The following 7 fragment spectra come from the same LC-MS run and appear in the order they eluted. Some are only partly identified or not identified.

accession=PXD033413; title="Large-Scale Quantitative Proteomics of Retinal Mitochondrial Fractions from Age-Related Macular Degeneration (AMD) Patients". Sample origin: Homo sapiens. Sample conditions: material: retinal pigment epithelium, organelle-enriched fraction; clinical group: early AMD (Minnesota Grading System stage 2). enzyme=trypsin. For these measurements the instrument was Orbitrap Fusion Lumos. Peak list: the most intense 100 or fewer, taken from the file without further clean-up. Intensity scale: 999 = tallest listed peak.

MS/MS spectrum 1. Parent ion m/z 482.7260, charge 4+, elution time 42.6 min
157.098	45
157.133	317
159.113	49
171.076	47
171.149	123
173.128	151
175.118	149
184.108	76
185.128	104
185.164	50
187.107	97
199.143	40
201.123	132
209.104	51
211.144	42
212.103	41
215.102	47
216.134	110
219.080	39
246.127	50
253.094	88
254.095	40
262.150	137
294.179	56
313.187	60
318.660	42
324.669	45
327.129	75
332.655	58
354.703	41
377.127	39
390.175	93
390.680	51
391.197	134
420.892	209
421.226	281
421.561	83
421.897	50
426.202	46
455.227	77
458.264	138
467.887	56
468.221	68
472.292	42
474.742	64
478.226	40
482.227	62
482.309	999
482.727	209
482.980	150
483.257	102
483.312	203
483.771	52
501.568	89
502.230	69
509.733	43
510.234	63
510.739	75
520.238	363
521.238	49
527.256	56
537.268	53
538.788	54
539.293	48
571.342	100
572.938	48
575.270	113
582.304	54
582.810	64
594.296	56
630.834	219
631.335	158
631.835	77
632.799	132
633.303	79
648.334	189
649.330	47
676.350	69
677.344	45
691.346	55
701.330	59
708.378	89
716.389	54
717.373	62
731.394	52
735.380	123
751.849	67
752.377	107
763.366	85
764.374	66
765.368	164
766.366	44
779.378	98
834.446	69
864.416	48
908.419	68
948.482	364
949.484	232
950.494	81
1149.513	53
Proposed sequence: GTAD[Dehydrated]VTHDLQEMKEESR
Confidence: 0.55
Alternative assignments: GT[Dehydrated]ADVTHDLQEMKEESR (prob. 0.30)
The fragments leave the site open.
Ion assignments (best match): y1 at 175.118; b3-H2O at 212.103; y2 at 262.150; y5^2+ at 324.669; b4 at 327.129; b7^2+ at 332.655; b8^2+ at 390.175; b8^2+ isotope at 390.680; y3 at 391.197; b5 at 426.202; y11^3+ at 467.887; y11^3+ isotope at 468.221; precursor-H2O^4+ at 478.226; precursor^4+ at 482.727; precursor^4+ isotope at 482.980; y12^3+ at 501.568; y4-H2O at 502.230; y8-H2O^2+ at 509.733; y8-NH3^2+ at 510.234; b10^2+ at 510.739; y4 at 520.238; y4 isotope at 521.238; b6 at 527.256; b11^2+ at 575.270; y10^2+ at 632.799; y10^2+ isotope at 633.303; y5 at 648.334; y11^2+ at 701.330; y12^2+ at 751.849; y6 at 779.378; y7 at 908.419; b11 at 1149.513

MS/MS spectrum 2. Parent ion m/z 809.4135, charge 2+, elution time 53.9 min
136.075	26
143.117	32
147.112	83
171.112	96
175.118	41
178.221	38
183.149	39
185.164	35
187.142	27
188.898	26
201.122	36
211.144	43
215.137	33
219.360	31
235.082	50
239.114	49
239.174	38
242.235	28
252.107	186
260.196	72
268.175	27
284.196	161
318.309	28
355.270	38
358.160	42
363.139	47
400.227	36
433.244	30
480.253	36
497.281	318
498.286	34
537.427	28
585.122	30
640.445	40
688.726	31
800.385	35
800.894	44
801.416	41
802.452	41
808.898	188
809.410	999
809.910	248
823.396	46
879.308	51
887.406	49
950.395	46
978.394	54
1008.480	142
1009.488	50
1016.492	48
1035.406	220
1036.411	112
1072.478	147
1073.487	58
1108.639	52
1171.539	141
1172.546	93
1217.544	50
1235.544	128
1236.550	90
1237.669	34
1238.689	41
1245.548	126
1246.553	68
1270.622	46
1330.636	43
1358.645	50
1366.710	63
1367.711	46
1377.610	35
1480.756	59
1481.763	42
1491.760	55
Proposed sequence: HNEETGD[Dehydrated]NVGPLIIK
Confidence: 0.65
Alternative assignments: HNEET[Dehydrated]GDNVGPLIIK (prob. 0.20)
The fragments leave the site open.
Ion assignments (best match): y1 at 147.112; b2-NH3 at 235.082; b2 at 252.107; y2 at 260.196; y3-H2O at 355.270; b3-H2O at 363.139; y6 at 640.445; precursor-NH3^2+ at 800.894; precursor^2+ at 809.410; precursor^2+ isotope at 809.910; b8 at 879.308; a9 at 950.395; b9 at 978.394; b10 at 1035.406; b10 isotope at 1036.411; y11 at 1108.639; a12 at 1217.544; y12 at 1237.669; b12 at 1245.548; b12 isotope at 1246.553; a13 at 1330.636; b13 at 1358.645; y13 at 1366.710; y13 isotope at 1367.711; y14 at 1480.756; y14 isotope at 1481.763

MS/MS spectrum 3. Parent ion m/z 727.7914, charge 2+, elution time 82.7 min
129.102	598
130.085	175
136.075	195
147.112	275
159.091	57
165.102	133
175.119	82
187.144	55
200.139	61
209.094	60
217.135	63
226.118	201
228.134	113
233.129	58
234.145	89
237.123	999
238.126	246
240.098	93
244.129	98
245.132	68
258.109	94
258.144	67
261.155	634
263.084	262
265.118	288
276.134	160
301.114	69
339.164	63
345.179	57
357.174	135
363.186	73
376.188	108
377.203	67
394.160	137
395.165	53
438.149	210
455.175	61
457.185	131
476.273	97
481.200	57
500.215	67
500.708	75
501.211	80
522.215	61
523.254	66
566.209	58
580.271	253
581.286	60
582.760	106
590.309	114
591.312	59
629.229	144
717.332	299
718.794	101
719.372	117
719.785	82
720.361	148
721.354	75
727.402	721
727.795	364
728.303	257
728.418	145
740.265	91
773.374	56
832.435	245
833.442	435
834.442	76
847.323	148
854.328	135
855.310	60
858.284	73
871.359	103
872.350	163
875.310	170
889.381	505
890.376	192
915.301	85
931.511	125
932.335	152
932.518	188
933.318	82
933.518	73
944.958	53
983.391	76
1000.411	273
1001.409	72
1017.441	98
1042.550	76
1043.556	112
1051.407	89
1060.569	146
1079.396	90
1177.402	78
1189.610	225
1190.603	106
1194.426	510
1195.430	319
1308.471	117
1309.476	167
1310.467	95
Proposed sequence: C[Pyro-carbamidomethyl]FFQGDHGFDNK
Confidence: 0.75
Ion assignments: y1-H2O at 129.102; y1-NH3 at 130.085; y1 at 147.112; y2-NH3 at 244.129; y2 at 261.155; a2 at 263.084; int QGD at 301.114; y3 at 376.188; b3 at 438.149; int DHGF at 457.185; y9-H2O^2+ at 500.215; y9-NH3^2+ at 500.708; y9-NH3^2+ isotope at 501.211; y4 at 523.254; b4 at 566.209; y5 at 580.271; y10^2+ at 582.760; y6 at 717.332; precursor-H2O^2+ at 718.794; precursor^2+ at 727.795; precursor^2+ isotope at 728.303; a7 at 847.323; b7-NH3 at 858.284; y8-H2O at 871.359; y8-NH3 at 872.350; b7 at 875.310; y8 at 889.381; y8 isotope at 890.376; b8-NH3 at 915.301; b8 at 932.335; y9-NH3 at 1000.411; y9-NH3 isotope at 1001.409; y9 at 1017.441; a9 at 1051.407; b9 at 1079.396; b10-NH3 at 1177.402; b10 at 1194.426; b10 isotope at 1195.430; b11 at 1308.471; b11 isotope at 1309.476

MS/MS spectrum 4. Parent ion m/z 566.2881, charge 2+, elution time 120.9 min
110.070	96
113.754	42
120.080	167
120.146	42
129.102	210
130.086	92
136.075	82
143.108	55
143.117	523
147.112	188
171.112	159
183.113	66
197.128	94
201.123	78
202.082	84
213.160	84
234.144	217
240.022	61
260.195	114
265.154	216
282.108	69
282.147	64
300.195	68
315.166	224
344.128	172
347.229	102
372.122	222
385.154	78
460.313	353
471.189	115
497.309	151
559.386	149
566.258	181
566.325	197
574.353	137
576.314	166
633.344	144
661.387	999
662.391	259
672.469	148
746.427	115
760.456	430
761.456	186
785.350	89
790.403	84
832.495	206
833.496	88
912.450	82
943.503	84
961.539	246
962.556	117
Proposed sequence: C[Pyro-carbamidomethyl]DIVSNLISK
Confidence: 0.70
Ion assignments: y1-H2O at 129.102; y1-NH3 at 130.086; y1 at 147.112; int IS-H2O at 183.113; int IS at 201.123; int SN at 202.082; int IV at 213.160; y2 at 234.144; int SNL at 315.166; a3 at 344.128; y3 at 347.229; b3 at 372.122; y4 at 460.313; b4 at 471.189; y5 at 574.353; y6 at 661.387; y6 isotope at 662.391; y7 at 760.456; y7 isotope at 761.456; b7 at 785.350

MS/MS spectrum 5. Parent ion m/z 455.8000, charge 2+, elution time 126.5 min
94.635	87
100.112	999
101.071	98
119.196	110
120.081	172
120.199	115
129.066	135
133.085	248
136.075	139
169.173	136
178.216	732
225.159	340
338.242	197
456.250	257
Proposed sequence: QRPKLLR
Confidence: 0.35
Ion assignments: a1 at 101.071

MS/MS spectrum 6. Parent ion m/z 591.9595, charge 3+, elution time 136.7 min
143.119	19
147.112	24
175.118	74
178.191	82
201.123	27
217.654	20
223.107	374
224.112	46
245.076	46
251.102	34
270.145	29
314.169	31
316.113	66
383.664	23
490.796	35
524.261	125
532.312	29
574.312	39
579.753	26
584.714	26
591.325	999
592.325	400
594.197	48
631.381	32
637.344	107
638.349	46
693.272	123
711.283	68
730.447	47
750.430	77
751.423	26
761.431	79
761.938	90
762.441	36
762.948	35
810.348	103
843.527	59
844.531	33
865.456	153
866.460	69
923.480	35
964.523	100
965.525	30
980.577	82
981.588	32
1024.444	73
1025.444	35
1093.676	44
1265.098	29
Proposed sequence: RGS[Phospho]SGSVVVDLLYWR
Confidence: 0.45
Alternative assignments: RGSS[Phospho]GSVVVDLLYWR (prob. 0.45)
The fragments leave the site open.
Ion assignments (best match): y1 at 175.118; int VVD at 314.169; y3 at 524.261; b6-H2O at 594.197; y4 at 637.344; y4 isotope at 638.349; b7-H2O at 693.272; b7 at 711.283; y5 at 750.430; b8 at 810.348; y6 at 865.456; y6 isotope at 866.460; y7 at 964.523; y7 isotope at 965.525; b10 at 1024.444; b10 isotope at 1025.444

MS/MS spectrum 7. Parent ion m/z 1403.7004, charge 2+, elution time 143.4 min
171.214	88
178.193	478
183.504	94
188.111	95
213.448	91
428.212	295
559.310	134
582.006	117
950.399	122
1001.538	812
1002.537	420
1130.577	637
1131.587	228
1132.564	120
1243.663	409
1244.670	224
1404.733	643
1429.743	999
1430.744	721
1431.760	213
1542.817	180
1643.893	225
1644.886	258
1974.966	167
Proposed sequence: TTATAILC[Carbamidomethyl]SDETIWLEPEVLFSGPR
Confidence: 0.90
Ion assignments: b5-H2O at 428.212; b6 at 559.310; y9 at 1001.538; y9 isotope at 1002.537; y10 at 1130.577; y10 isotope at 1131.587; y11 at 1243.663; y11 isotope at 1244.670; y12 at 1429.743; y12 isotope at 1430.744; y13 at 1542.817; y14 at 1643.893; y14 isotope at 1644.886; y17 at 1974.966